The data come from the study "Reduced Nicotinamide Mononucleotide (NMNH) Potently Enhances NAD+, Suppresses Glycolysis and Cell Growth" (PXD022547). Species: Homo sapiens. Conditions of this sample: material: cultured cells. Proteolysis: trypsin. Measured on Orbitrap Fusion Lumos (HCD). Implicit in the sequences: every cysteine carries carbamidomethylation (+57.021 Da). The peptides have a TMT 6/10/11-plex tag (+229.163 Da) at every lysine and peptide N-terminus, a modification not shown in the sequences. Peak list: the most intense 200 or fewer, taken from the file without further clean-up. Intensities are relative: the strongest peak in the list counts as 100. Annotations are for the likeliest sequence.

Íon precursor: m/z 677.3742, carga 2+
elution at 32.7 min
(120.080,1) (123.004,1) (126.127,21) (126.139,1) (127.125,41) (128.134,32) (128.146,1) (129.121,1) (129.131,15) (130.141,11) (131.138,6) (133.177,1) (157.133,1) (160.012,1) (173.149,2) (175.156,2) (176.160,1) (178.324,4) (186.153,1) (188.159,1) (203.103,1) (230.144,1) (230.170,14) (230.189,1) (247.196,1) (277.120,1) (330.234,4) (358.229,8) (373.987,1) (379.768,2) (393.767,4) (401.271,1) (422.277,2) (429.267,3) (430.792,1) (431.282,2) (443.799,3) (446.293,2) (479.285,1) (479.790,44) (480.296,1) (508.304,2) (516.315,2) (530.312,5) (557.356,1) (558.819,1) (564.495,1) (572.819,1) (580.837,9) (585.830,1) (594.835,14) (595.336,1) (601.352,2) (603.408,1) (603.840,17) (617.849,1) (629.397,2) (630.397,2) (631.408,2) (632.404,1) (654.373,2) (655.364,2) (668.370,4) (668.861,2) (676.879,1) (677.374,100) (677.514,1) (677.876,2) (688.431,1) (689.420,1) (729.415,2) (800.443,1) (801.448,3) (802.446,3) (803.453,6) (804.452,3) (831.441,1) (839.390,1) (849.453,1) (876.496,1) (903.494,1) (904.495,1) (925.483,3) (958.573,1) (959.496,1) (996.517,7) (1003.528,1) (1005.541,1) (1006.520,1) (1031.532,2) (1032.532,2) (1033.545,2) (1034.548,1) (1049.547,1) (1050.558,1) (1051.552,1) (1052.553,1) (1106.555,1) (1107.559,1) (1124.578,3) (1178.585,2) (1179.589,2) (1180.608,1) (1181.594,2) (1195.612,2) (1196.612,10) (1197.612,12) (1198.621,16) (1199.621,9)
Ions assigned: 925.483 = y6, 996.517 = y7, 358.229 = b1, 429.267 = b2, 422.277 = b4^2+, 958.573 = b5, 479.790 = b5^2+, 530.312 = b6^2+, 594.835 = b7^2+, 277.120 = y2-18, 585.830 = b7-18^2+, 330.234 = a1, 401.271 = a2, 668.370 = precursor-18^2+, 668.861 = precursor-17^2+, 677.374 = precursor^2+, 601.352 = int AKGD, 120.080 = immonium F, 230.170 = whole tag, 126.127 = reporter, 127.125 = reporter, 128.134 = reporter, 129.131 = reporter, 130.141 = reporter, 131.138 = reporter, 480.296 = b5^2+ isotope, 595.336 = b7^2+ isotope, 677.876 = precursor^2+ isotope
Best hit: QAKGDTEF
Reliability: 95%
Competing matches: nothing close
PTMs: only the fixed ones
Chemical formula: C54[13C]8H98N12[15N]2O19
Monoisotopic mass: 1352.7342 Da
Bonds covered: 6 of 7
Organism: Homo sapiens
Stretches of unproven order: K3-G4